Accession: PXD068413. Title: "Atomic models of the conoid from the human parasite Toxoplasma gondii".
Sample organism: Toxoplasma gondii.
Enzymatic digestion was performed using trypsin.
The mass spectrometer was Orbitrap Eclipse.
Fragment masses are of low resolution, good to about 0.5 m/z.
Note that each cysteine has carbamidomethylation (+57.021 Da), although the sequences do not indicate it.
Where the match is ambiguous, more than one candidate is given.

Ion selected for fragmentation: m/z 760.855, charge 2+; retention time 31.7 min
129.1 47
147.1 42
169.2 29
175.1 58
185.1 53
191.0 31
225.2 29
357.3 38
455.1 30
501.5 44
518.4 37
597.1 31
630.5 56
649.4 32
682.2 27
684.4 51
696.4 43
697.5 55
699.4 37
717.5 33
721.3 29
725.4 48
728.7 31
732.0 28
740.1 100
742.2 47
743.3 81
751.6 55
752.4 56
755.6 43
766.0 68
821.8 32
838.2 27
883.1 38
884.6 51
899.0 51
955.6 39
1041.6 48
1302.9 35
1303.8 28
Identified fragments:
175.1  y(1)
191.0  a(2)
725.4  y(7) or b(8)
751.6  precursor-H2O²⁺
883.1  y(9) or b(10)
1041.6  y(11)
1302.9  y(14)
1303.8  y(14) M+1
Best match: FASSSSASASAFTGSR
P(correct): 90%
Mods: none | Matched intensity: 20% | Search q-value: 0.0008 | Protein match: ATG C terminal domain-containing protein (TGME49_304630, S8F5D1) | Stretches of unproven order: F1-A2, S6-S15